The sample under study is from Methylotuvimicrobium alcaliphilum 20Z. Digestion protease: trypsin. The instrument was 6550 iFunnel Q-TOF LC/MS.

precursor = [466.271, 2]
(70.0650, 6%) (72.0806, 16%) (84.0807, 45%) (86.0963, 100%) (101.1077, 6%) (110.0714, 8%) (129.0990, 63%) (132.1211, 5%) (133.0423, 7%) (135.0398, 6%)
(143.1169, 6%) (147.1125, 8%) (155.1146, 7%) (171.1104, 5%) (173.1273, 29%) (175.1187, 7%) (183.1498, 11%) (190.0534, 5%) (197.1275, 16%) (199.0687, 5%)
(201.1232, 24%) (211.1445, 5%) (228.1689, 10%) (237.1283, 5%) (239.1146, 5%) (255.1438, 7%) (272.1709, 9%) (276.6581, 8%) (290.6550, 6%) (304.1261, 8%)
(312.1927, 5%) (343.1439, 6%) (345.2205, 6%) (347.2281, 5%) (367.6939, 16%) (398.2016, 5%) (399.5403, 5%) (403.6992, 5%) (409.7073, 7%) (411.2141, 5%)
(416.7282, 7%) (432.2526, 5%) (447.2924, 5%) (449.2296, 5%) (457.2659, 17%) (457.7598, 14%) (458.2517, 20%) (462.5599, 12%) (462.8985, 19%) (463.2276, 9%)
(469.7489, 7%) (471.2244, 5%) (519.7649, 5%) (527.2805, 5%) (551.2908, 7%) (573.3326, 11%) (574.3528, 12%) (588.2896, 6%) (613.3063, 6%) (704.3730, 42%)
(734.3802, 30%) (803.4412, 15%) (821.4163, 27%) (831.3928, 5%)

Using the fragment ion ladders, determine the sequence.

The precursor ion at m/z 466.271 carries charge 2+, so its neutral mass is 930.527 Da.

y series, read from the C-terminus, starting from water plus a proton (19.018):
y1 175.1187: +156.1009 = R
y2 272.1709: +97.0522 = P
y(n) 573.3326: +301.1617 = a gap, left open
y(n) 704.3730: +131.0404 = M
y(n) 803.4412: +99.0682 = V
Intact peptide (MH+) less the final y ion: 128.09 = K

Together the steps give KVM{301.1617}PR, with each open stretch written as its mass.

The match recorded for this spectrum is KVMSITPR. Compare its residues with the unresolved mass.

301.1617: SIT, 301.164 by calculation
Its calculated mass is 930.532 Da, and the precursor gives 930.527.

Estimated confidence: 0.99
Peak identities:
- 70.0650: imm(P)
- 72.0806: imm(V)
- 84.0807: imm(K-NH3)
- 86.0963: imm(L/I)
- 101.1077: a1
- 175.1187: y1
- 211.1445: b2-NH3
- 228.1689: b2
- 255.1438: y2-NH3
- 272.1709: y2
- 312.1927: int ITP
- 457.2659: p-H2O 2+
- 457.7598: p-NH3 2+
- 573.3326: y5
- 704.3730: y6
- 803.4412: y7